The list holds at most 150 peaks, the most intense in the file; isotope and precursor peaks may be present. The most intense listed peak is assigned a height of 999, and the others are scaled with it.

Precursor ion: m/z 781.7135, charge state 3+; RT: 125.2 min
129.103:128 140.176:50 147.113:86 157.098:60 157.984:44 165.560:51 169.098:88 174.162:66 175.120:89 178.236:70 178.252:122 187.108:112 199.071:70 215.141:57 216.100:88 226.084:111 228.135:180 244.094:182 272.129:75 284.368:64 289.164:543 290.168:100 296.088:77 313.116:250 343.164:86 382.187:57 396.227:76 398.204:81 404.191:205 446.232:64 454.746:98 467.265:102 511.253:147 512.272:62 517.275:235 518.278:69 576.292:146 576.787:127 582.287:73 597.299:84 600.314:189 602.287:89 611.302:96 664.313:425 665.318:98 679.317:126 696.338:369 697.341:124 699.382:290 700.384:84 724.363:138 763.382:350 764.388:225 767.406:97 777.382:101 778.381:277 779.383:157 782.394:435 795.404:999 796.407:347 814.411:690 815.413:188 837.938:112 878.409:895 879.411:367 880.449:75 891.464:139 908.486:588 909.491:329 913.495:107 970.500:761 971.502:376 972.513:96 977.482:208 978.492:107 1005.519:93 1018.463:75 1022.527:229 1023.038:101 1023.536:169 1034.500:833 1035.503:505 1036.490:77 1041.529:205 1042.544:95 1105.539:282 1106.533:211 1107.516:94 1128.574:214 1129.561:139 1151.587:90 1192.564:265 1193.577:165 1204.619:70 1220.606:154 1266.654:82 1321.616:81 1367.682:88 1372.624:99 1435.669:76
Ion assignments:
m/z 175.120: y1 +R
m/z 289.164: y2 +N
m/z 404.191: y3 +D
m/z 517.275: y4 +L
m/z 664.313: y5 +M(ox)
m/z 763.382: y6 +V
m/z 878.409: y7 +D
m/z 977.482: y8 +V
m/z 1034.500: y9 +G
m/z 1105.539: y10 +A
m/z 1192.564: y11 +S
m/z 1321.616: y12 +E
m/z 1435.669: y13 +N
m/z 169.098: b2 +AP
m/z 467.265: b6
m/z 582.287: b7 +D
m/z 696.338: b8 +N
m/z 795.404: b9 +V
m/z 908.486: b10 +L
m/z 1022.527: b11 +N
m/z 1151.587: b12 +E
m/z 600.314: y5-CH4SO
m/z 699.382: y6-CH4SO
m/z 814.411: y7-CH4SO
m/z 970.500: y9-CH4SO
m/z 1128.574: y11-CH4SO
m/z 679.317: b8-NH3
m/z 778.381: b9-NH3
m/z 891.464: b10-NH3
m/z 1005.519: b11-NH3
m/z 1220.606: b13-H2O
m/z 767.406: a9
m/z 129.103: int(GV-CO)
m/z 157.098: int(GV)
m/z 216.100: int(SAG)
m/z 226.084: int(NE-H2O)
m/z 228.135: int(LN)
m/z 244.094: int(NE)
m/z 343.164: int(IDN)
m/z 396.227: int(PAGGI)
m/z 511.253: int(PAGGID)
m/z 290.168: y2 13C
m/z 518.278: y4 13C
m/z 665.318: y5 13C
m/z 697.341: b8 13C
m/z 700.384: y6-CH4SO 13C
m/z 764.388: y6 13C
m/z 779.383: b9-NH3 13C
m/z 796.407: b9 13C
m/z 815.413: y7-CH4SO 13C
m/z 879.411: y7 13C
m/z 909.491: b10 13C
m/z 971.502: y9-CH4SO 13C
m/z 972.513: y9-CH4SO 13C2
m/z 978.492: y8 13C
m/z 1023.536: b11 13C
m/z 1035.503: y9 13C
m/z 1106.533: y10 13C
m/z 1193.577: y11 13C
Candidates, best first:
  APAGGIDNVLNESAGVDVM(ox)LDNR	high
Precursor error: +0.6 ppm
Share of listed intensity explained: 78%
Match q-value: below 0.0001
Species: Caenorhabditis elegans
Stretches of unproven order: A1-P2, A3-I6

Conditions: Species of origin: Caenorhabditis elegans. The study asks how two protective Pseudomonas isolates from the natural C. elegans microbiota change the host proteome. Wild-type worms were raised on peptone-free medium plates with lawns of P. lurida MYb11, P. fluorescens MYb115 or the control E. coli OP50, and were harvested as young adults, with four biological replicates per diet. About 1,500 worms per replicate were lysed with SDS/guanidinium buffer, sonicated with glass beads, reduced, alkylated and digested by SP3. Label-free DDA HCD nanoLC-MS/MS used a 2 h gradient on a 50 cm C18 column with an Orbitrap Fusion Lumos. Sample details: material: whole body; genotype: wild type; treatment: Pseudomonas lurida MYb11; time: 12 h post L4 (young adult); medium: peptone-free medium plates. The protease here was trypsin. Instrument: Orbitrap Fusion Lumos (fragmentation by HCD).